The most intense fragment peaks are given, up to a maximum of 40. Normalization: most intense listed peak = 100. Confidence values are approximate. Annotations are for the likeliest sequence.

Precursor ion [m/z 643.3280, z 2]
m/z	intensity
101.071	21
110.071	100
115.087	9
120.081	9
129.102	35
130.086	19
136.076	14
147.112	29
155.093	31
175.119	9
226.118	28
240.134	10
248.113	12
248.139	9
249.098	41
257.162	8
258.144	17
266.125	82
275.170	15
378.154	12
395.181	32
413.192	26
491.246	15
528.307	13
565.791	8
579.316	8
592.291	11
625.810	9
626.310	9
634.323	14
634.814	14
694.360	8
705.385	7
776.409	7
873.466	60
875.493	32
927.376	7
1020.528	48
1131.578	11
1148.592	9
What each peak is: 147.112 y1; 275.170 y2; 491.246 y4; 592.291 y5; 705.385 y6; 776.409 y7; 873.466 y8; 1020.528 y9; 1148.592 y10; 266.125 b2; 413.192 b3; 694.360 b6; 129.102 y1-H2O; 130.086 y1-NH3; 257.162 y2-H2O; 258.144 y2-NH3; 1131.578 y10-NH3; 565.791 y10-H2O++; 248.113 b2-H2O; 249.098 b2-NH3; 395.181 b3-H2O; 634.323 precursor-H2O++; 634.814 precursor-NH3++; 101.071 immonium Q; 110.071 immonium H; 120.081 immonium F
Assignment: HQFPALTSEQK
Assignment confidence: firm, 99%
PTMs: none
Formula: C57H88N16O18
Calculated monoisotopic mass: 1284.6463 Da
Mass error: -3.7 ppm
Explained intensity: 77%
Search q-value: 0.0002
Precursor neutral mass: 1284.641 Da

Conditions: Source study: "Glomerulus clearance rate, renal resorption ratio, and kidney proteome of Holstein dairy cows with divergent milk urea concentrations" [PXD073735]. Sample organism: Bos taurus. Experimental condition: strain: German Holstein; material: kidney cortex and medulla; medium: total mixed ration, 15% crude protein. Enzyme used for proteolysis: trypsin. Instrument of acquisition: Q Exactive HF.